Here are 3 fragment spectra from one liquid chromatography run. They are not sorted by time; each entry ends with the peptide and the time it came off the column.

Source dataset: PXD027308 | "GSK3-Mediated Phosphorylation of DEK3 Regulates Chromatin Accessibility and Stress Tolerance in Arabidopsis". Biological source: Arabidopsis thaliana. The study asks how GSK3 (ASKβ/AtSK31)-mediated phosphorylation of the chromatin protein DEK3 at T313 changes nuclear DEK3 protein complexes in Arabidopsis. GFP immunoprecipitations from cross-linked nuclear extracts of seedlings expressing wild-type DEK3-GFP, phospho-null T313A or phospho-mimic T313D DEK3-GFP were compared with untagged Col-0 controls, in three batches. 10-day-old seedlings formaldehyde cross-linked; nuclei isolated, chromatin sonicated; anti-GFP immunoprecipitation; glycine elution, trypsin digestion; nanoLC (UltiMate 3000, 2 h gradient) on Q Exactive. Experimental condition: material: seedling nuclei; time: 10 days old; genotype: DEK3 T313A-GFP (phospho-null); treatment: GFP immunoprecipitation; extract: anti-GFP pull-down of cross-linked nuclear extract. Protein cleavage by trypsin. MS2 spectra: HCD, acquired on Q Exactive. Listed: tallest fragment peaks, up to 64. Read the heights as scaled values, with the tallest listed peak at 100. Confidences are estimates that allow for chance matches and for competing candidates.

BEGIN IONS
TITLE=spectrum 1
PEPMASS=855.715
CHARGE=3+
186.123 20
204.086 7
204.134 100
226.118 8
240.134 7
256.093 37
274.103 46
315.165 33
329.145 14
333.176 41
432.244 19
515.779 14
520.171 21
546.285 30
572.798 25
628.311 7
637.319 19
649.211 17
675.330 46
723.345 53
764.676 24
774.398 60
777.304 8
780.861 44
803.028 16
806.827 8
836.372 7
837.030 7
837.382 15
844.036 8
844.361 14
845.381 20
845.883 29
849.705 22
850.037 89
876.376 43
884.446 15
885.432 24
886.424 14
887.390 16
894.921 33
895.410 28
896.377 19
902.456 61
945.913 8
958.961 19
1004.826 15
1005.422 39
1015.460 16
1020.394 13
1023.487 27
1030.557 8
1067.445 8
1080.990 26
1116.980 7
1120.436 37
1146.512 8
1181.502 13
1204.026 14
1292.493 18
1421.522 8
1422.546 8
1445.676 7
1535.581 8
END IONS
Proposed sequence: GTDMDEKVEN(+0.98)GDENKQVENVEGK
How sure: 99%
Peak annotations:
mz,ion
186.123,y2-H2O+
204.134,y2+
256.093,b3-H2O+
274.103,b3+
315.165,y3-H2O+
333.176,y3+
432.244,y4+
515.779,y9++
520.171,b5+
546.285,y5+
572.798,y10++
628.311,y11-H2O++
637.319,y11++
649.211,b6+
675.330,y6+
723.345,y13++
764.676,y20+++
774.398,y7+
777.304,b7+
780.861,y14++
836.372,y15-H2O++
845.381,y15++
845.883,y15++ M+1
849.705,precursor-H2O+++
850.037,precursor-NH3+++
876.376,b8+
884.446,y8-H2O+
885.432,y8-NH3+
894.921,y16++
896.377,b16++
902.456,y8+
945.913,b17++
958.961,y17++
1005.422,b9+
1023.487,y18++
1030.557,y9+
1067.445,b19++
1080.990,y19++
1116.980,b20++
1120.436,b10+
1146.512,y20++
1181.502,b21++
1204.026,y21++
1292.493,b12+
1421.522,b13+
1445.676,y13+
1535.581,b14+
RT (min): 60.5

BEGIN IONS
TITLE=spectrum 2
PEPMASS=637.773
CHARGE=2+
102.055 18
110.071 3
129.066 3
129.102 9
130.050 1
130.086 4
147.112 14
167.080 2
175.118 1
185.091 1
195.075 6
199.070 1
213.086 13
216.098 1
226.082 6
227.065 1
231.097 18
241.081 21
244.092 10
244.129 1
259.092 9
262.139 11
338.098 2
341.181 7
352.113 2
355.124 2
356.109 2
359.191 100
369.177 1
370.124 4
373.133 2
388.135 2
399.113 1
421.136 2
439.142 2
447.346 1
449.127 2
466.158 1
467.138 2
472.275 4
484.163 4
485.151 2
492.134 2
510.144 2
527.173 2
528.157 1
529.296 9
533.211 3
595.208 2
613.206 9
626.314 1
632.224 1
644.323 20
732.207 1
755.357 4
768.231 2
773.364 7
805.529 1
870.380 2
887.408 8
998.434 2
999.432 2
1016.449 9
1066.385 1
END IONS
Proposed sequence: EEENEN(+0.98)GIPDK
How sure: 99%
Peak annotations:
mz,ion
102.055,a1+
129.102,y1-H2O+
130.086,y1-NH3+
147.112,y1+
185.091,internal-PD-CO
213.086,internal-PD
216.098,internal-EN-CO
226.082,internal-EN-H2O
231.097,a2+
241.081,b2-H2O+
244.092,internal-EN
244.129,y2-H2O+
259.092,b2+
262.139,y2+
341.181,y3-H2O+
355.124,internal-EEN-H2O
359.191,y3+
370.124,b3-H2O+
373.133,internal-EEN
388.135,b3+
472.275,y4+
484.163,b4-H2O+
485.151,b4-NH3+
529.296,y5+
613.206,b5-H2O+
626.314,y6-H2O+
644.323,y6+
755.357,y7-H2O+
773.364,y7+
870.380,y8-NH3+
887.408,y8+
998.434,y9-H2O+
999.432,y9-NH3+
1016.449,y9+
RT (min): 42.6

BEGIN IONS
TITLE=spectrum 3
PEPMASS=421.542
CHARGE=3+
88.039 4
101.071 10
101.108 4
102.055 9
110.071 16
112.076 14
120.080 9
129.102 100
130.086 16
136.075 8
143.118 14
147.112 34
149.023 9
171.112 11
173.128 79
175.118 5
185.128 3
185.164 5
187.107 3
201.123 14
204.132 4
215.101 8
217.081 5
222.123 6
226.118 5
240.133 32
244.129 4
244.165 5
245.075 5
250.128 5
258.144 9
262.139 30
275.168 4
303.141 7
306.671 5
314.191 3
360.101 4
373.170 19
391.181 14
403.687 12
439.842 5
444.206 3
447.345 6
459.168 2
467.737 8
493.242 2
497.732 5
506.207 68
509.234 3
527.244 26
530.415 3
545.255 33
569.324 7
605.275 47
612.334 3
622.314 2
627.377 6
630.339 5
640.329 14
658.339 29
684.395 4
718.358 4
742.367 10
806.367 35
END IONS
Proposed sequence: KEEGTLVDEDK
How sure: 99%
Peak annotations:
mz,ion
88.039,imm D
101.108,a1+
102.055,imm E
129.102,y1-H2O+
130.086,y1-NH3+
147.112,y1+
187.107,internal-VD-CO
215.101,internal-VD
217.081,internal-DE-CO
240.133,b2-H2O+
244.129,y2-H2O+
245.075,internal-DE
258.144,b2+
262.139,y2+
303.141,y5++
360.101,internal-DED
373.170,y3-H2O+
391.181,y3+
444.206,b4+
459.168,internal-VDED
506.207,y4+
527.244,b5-H2O+
545.255,b5+
605.275,y5+
630.339,a6+
640.329,b6-H2O+
658.339,b6+
718.358,y6+
RT (min): 30.0